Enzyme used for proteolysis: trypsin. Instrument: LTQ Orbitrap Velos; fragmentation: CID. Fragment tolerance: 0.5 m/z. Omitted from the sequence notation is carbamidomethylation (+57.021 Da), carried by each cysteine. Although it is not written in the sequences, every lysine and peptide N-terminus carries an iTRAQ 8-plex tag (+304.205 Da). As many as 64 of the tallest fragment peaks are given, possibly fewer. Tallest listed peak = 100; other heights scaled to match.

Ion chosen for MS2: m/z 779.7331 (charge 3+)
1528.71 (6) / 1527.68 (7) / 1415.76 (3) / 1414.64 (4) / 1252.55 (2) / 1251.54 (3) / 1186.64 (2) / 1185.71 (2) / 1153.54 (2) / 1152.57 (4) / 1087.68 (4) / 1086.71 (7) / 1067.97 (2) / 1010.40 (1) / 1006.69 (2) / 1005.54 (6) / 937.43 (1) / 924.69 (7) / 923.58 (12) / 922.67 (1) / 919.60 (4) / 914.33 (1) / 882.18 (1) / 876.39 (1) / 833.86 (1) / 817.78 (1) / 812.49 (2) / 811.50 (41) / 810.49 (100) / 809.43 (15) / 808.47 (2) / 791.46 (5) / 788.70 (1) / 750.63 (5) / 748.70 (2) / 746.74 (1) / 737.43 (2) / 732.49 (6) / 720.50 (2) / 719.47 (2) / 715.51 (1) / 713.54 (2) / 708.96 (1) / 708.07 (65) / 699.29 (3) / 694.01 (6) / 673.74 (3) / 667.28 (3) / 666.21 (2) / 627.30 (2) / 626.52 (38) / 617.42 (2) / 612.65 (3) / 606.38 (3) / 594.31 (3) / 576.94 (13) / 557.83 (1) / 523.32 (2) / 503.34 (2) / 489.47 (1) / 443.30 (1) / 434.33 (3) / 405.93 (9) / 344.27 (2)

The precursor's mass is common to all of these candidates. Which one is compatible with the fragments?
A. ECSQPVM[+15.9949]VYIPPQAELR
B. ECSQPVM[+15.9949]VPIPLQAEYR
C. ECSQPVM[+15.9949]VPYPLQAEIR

Option A.

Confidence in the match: almost certain, 99%
Annotation:
  405.93 y7 2+
  434.33 b1
  576.94 b7 2+
  594.31 b2
  617.42 b8-H2O 2+
  626.52 b8 2+
  708.07 b9 2+
  791.46 b4-H2O
  809.43 b4
  810.49 y7
  811.50 y7 isotope
  923.58 y8
  924.69 y8 isotope
  1005.54 b6
  1006.69 b6 isotope
  1086.71 y9
  1087.68 y9 isotope
  1152.57 b7
  1153.54 b7 isotope
  1185.71 y10
  1251.54 b8
  1252.55 b8 isotope
  1414.64 b9
  1415.76 b9 isotope
  1527.68 b10